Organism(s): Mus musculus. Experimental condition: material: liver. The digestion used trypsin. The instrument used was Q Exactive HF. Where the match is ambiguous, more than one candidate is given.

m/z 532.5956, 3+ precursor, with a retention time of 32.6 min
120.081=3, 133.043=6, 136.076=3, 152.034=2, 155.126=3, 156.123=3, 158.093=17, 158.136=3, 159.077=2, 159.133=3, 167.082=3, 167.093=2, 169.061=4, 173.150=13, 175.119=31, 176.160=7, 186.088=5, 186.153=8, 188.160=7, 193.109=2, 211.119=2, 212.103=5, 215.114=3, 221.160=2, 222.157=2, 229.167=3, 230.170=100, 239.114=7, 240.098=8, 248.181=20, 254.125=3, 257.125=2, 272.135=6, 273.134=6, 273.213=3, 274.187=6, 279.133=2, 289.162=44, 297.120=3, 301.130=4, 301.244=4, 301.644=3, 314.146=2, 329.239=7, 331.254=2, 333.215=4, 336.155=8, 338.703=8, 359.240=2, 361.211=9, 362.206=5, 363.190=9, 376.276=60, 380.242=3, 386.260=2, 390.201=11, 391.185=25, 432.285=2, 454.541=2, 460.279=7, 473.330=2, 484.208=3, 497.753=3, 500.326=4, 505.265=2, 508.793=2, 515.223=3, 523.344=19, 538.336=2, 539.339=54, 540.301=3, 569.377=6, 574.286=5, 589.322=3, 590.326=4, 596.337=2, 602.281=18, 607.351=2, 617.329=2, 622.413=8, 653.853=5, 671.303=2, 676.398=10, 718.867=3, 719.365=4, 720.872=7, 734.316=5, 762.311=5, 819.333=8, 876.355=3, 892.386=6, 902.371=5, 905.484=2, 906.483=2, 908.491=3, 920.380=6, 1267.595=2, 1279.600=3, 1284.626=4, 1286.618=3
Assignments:
Imm-C(cam)	133.043
Imm-Y	136.076
whole tag	230.170
y3^2+	338.703
a1	362.206
y1	376.276
b1	390.201
y6^2+	497.753
y2	539.339
a3	574.286
b3	602.281
y3	676.398
a4	734.316
b4	762.311
b5	819.333
a6	892.386
b6-18	902.371
b6	920.380
First choice: (+229.16)-C(+57.02)PN(+0.98)C(+57.02)GTHYK(+229.16) - 98%
Calculated mass: 1594.7638 Da; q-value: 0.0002